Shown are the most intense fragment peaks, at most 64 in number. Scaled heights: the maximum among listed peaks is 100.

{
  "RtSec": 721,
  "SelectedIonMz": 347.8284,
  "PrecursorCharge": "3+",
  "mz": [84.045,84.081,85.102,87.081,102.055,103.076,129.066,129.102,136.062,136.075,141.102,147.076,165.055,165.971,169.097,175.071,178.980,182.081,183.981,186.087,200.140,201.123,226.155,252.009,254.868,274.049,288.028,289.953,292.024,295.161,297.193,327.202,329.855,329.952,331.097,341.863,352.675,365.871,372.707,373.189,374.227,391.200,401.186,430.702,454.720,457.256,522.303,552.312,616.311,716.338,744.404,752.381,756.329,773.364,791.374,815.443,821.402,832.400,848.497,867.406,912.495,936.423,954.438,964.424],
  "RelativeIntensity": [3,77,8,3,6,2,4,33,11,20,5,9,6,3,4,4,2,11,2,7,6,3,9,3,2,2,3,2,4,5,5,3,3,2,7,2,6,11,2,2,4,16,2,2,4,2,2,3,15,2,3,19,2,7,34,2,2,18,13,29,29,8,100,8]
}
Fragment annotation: 182.08 y_1 +Y, 752.38 y_6, 867.41 y_7 +D, 954.44 y_8 +S, 175.07 b_2 +SS, 716.34 b_6, 773.36 b_7 +G, 430.70 b_8(2+) +S, 936.42 y_8-18, 147.08 a_2, 136.08 Imm-Y
Proposed peptide: SSDRNRGSY
Est. probability: 98%
Could also be: n/a
Mods: none
Calculated monoisotopic mass: 1040.4635 Da
Precursor error: -0.2 ppm
Bonds covered: 6 of 8
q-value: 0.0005
Residues the ladder does not order: R4-R6
Another precursor seems to contribute: KPAKPQPKM[Oxidation], 3+, precursor 347.54. Ions: 226.16 b_2, 297.19 b_3, 391.20 y_3, 616.31 y_5, 744.40 y_6, 815.44 y_7, 912.50 y_8

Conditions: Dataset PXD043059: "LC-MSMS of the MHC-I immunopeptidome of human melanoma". Organism(s): Homo sapiens. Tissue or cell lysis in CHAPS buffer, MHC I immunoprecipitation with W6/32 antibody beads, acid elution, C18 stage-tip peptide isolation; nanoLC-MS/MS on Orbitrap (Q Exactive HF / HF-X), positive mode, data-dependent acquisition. Sample conditions: extract: MHC class I immunoprecipitated peptides. Take into account that no protease digestion was applied to these peptides.